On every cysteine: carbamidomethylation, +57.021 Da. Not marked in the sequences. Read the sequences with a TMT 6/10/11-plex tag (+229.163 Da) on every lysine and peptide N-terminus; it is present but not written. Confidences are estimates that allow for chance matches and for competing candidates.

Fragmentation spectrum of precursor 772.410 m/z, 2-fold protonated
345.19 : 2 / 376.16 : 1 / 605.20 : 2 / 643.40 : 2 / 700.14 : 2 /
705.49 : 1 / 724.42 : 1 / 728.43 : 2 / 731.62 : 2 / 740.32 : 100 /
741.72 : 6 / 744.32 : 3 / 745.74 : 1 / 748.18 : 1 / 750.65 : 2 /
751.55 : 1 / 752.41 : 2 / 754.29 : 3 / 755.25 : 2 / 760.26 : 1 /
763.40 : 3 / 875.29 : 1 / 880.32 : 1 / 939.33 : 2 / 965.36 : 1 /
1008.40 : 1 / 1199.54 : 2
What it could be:
- DFLFQQTM(+15.99)LR | strong
Modifications: oxidation on M8 | Elemental formula: C67[13C]4H111N16[15N]O19S | Monoisotopic mass: 1542.8067 Da | Matched intensity: 8% | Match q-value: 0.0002 | Observed mass: 1542.805 Da
Fragment annotation:
345.19,b1
605.20,b3
763.40,parent-H2O^2
880.32,b5
1008.40,b6
1199.54,y9

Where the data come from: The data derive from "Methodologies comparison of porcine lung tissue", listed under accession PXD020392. Sample source (organism): Sus scrofa domesticus. Recorded for this sample: material: lung tissue; tmt mix: control and hydrogen sulfide inhalation lung samples; fraction: fraction 4. Cleavage enzyme: trypsin. Instrument = Orbitrap Fusion Lumos; fragmentation = CID. Fragment masses are of low resolution, good to about 0.5 m/z.